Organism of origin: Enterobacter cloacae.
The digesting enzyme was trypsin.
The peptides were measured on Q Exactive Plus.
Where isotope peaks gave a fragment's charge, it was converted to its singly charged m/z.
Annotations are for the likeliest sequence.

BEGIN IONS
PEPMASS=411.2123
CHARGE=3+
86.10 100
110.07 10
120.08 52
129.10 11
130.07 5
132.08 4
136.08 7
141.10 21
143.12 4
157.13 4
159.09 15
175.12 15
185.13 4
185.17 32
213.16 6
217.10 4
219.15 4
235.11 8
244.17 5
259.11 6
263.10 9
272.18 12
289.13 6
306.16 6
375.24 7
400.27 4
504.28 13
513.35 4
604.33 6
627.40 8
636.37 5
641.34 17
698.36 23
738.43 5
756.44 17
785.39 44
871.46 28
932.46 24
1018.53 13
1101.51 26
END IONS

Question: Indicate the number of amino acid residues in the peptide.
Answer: A total of 10 residues.

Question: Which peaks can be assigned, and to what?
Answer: 175.12 = y(1), 375.24 = y(3), 504.28 = y(4), 641.34 = y(5), 698.36 = y(6), 785.39 = y(7), 932.46 = y(8), 1101.51 = y(9)-NH3, 272.18 = a(2), 217.10 = int(FS-H2O), 235.11 = int(FS), 86.10 = immonium L/I, 110.07 = immonium H, 120.08 = immonium F, 159.09 = immonium W

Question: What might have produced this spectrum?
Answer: IWFSGHEISR
Estimated probability: 99%
Competing matches: none

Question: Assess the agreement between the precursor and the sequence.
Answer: The m/z should be 411.2121 in theory, so the error is +0.4 ppm.